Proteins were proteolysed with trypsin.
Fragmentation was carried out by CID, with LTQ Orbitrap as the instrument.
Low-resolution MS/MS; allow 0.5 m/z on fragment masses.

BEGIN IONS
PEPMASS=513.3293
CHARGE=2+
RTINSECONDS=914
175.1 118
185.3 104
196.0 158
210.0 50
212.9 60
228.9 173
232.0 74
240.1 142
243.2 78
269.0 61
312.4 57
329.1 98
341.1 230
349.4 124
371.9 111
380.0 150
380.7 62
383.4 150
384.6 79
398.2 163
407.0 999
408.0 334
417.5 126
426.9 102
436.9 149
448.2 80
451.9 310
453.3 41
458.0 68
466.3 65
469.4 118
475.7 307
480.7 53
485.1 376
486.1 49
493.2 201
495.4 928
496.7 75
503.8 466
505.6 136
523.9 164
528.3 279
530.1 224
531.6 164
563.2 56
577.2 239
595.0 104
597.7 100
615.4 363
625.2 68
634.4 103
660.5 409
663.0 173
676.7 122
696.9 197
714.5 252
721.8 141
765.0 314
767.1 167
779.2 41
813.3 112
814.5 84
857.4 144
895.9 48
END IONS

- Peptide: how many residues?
  Residues: 10.

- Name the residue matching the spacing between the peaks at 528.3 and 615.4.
  They sit 87.1 apart, and that matches serine (S) (residue mass 87.0).

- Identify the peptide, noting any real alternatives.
  IVVVSAPGKR
Assignment confidence: 95%

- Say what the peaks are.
  - y6, 615.4
- y5, 528.3
- y7, 714.5
- a4, 383.4
- y1, 175.1
- a2, 185.3
- b3, 312.4

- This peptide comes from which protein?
  Aspartokinase (C8U37_105124, A0A2T5IN30), residues 32 to 41.

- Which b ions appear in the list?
  b3.

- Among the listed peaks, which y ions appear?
  y1, y5, y6 and y7.